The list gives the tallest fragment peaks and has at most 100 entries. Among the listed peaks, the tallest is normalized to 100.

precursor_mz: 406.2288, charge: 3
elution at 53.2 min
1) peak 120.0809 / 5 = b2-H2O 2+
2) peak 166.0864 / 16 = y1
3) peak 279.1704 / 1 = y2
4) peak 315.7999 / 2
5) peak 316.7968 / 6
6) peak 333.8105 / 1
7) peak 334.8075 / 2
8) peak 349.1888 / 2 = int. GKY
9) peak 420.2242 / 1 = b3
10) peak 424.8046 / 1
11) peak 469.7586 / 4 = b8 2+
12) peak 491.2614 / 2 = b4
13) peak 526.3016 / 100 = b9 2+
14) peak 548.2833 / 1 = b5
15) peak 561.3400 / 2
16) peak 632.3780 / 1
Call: KQYAGKYVLF
How sure: high, 99%
Could also be: n/a
Modified residues: none; Calculated mass: 1215.6652 Da; Mass error: -0.5 ppm; Cleavages seen: 5 of 9; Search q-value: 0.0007; Species: Homo sapiens; Neutral mass: 1215.665 Da

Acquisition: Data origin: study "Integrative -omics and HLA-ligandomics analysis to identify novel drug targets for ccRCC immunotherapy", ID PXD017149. The biological source of the sample is Homo sapiens. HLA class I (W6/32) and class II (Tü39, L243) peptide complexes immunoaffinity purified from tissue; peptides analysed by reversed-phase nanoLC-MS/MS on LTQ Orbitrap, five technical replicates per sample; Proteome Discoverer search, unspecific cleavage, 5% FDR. Sample details: material: non-tumor kidney tissue; clinical group: non-tumor tissue of ccRCC patient. Protease digestion: not performed. How were the spectra acquired? On LTQ Orbitrap, using CID.